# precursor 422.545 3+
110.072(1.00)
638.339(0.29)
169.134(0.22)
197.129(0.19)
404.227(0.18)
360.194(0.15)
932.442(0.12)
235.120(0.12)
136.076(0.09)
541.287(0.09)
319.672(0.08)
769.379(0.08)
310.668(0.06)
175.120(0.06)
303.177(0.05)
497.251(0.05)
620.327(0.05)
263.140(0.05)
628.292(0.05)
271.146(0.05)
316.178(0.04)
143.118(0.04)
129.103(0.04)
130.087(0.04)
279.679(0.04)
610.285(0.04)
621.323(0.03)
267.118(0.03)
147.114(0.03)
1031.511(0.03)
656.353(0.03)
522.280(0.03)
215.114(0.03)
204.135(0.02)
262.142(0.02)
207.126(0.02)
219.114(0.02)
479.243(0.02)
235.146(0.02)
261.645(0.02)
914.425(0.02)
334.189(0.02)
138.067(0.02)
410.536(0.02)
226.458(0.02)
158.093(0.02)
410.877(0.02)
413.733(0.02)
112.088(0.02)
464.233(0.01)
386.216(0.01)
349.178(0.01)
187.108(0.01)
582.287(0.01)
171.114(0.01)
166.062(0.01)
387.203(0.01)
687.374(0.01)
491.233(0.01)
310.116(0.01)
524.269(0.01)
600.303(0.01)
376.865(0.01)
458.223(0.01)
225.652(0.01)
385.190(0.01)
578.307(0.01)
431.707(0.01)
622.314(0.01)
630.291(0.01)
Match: HPVYMPHTAGR
Posterior probability: 99%
Modifications: none
Elemental formula: C56H84N18O14S
Calculated mass: 1264.6135 Da
Matched intensity: 84%
Order not shown by the fragments: H1-P2, A9-G10
Labelled peaks: 110.072 is imm(H), 638.339 is y6, 169.134 is internal PV-CO, 197.129 is internal PV, 404.227 is y4, 360.194 is internal PVY, 932.442 is y8, 235.120 is b2, 136.076 is imm(Y), 541.287 is y5, 319.672 is y6^2, 769.379 is y7, 310.668 is y6-H2O^2, 175.120 is y1, 303.177 is y3, 497.251 is b4, 620.327 is y6-H2O, 263.140 is internal VY, 628.292 is b5, 271.146 is y5^2, 316.178 is b3-H2O, 610.285 is b5-H2O, 1031.511 is y9, 215.114 is y2-NH3, 262.142 is y5-H2O^2, 207.126 is a2, 479.243 is b4-H2O, 235.146 is internal VY-CO, 914.425 is y8-H2O, 334.189 is b3, 158.093 is y1-NH3, 112.088 is imm(R-NH3), 386.216 is y4-H2O, 387.203 is y4-NH3, 491.233 is internal PVYM, 385.190 is y7^2, 431.707 is b7^2

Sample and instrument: Proteolytic enzyme: trypsin. The data were collected using HCD fragmentation.